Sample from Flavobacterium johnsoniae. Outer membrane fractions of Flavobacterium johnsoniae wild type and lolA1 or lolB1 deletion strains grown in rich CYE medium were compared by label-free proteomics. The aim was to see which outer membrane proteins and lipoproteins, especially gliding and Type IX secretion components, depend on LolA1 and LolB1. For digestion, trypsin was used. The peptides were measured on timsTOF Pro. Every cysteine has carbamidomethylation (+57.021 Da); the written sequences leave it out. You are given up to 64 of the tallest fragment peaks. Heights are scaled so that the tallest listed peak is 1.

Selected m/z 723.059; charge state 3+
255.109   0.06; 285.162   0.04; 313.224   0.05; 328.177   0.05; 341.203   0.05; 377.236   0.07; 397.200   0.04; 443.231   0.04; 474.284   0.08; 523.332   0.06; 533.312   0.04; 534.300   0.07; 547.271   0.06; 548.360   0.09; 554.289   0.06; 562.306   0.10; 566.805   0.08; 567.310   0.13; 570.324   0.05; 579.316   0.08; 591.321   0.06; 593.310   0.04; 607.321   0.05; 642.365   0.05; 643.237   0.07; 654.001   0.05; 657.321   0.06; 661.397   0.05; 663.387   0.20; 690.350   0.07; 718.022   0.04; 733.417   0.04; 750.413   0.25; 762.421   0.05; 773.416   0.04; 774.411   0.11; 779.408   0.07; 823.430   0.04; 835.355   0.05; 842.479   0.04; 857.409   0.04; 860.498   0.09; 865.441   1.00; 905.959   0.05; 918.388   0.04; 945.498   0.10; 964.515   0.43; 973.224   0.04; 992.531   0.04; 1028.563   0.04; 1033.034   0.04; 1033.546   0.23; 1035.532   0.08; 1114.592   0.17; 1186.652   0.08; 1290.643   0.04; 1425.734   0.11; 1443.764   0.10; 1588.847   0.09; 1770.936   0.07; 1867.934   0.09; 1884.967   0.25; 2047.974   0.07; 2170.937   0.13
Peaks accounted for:
* 548.360 = y4
* 663.387 = y5 +D
* 750.413 = y6 +S
* 865.441 = y7 +D
* 964.515 = y8 +V
* 1035.532 = y9 +A
* 860.498 = b9
* 1290.643 = y12-17
* 1588.847 = y15-18
* 642.365 = b7-18
* 842.479 = b9-18
* 1028.563 = b11-17
* 1114.592 = b12-18
Candidate: GIGLGYVTVANSAVDSDIFIR (90%)
Modifications: none
Monoisotopic mass: 2166.1321 Da
Explained intensity: 42%
Backbone bonds with an ion: 7 of 20
From protein: Aminomethyltransferase (gcvT, A0A1M7BDJ6)
Residues: 322-342